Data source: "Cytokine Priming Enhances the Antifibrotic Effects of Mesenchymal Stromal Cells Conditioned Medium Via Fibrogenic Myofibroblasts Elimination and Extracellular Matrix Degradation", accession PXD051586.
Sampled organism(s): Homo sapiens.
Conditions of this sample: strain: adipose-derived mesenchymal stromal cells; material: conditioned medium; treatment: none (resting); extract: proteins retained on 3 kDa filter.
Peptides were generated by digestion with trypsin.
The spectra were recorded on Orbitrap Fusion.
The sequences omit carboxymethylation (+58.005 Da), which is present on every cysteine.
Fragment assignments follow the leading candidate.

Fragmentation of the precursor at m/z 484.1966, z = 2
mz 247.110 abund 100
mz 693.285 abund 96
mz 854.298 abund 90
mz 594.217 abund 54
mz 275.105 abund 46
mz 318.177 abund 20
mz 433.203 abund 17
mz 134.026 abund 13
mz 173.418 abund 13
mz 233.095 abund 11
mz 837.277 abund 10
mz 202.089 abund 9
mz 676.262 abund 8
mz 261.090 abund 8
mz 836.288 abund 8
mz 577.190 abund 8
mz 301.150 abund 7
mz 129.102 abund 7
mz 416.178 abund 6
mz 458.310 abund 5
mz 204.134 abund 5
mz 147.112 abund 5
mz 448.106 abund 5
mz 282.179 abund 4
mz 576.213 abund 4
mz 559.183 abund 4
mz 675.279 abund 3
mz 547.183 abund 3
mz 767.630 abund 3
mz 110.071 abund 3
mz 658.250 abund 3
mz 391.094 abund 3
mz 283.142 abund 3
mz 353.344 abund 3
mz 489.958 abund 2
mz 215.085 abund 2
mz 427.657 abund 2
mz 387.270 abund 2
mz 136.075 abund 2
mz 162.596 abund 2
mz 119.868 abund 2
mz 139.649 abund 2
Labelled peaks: 129.102 y1-H2O | 147.112 y1 | 204.134 y2 | 233.095 CV-CO internal | 247.110 a2 | 261.090 CV internal | 275.105 b2 | 301.150 y3-NH3 | 318.177 y3 | 391.094 CDN internal | 416.178 y4-NH3 | 427.657 y7²⁺ | 433.203 y4 | 577.190 y5-NH3 | 594.217 y5 | 675.279 y6-H2O | 676.262 y6-NH3 | 693.285 y6 | 836.288 y7-H2O | 837.277 y7-NH3 | 854.298 y7
Best match: ICVCDNGK
Confidence in the match: confident, 99%
PTMs: only the fixed ones | Calculated monoisotopic mass: 966.3787 Da | Mass error: -0.0 ppm | Intensity explained: 85% | Bond coverage: 7 of 7 | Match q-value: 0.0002 | Organism: Homo sapiens | Precursor neutral mass: 966.379 Da | Order not fixed by the main ion series: none